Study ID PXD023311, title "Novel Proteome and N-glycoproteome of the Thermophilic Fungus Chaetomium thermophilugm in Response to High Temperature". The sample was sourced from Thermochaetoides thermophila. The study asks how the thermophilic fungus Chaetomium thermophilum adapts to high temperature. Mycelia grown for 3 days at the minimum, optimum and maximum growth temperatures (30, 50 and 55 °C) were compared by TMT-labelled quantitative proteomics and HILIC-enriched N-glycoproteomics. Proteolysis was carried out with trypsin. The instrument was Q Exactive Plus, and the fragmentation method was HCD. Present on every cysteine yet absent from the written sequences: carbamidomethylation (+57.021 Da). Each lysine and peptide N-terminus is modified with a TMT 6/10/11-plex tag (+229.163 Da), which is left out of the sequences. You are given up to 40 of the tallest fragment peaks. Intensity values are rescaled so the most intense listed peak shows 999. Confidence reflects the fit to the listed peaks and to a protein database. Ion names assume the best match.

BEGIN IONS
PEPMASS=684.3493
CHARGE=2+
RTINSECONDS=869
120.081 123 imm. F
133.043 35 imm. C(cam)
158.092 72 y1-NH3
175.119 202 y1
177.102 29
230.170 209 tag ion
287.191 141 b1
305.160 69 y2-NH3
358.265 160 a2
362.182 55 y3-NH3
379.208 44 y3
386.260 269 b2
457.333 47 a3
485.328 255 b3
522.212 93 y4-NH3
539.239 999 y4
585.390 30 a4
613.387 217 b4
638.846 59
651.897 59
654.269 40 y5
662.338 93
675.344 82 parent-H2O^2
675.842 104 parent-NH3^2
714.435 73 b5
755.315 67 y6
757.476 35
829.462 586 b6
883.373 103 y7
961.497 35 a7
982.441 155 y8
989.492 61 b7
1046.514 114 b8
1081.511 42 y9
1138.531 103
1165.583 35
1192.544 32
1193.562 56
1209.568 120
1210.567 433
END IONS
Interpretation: GVVQTDCGFR (99%)
Mods: only the fixed ones
Elemental formula: C55[13C]4H95N16[15N]O18S
Monoisotopic mass: 1366.6866 Da
Precursor mass error: -1.9 ppm
Matched intensity: 81%
Backbone bonds with an ion: 9 of 9
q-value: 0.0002
Species: Chaetomium thermophilum
Neutral mass: 1366.684 Da
Residues the ladder does not order: none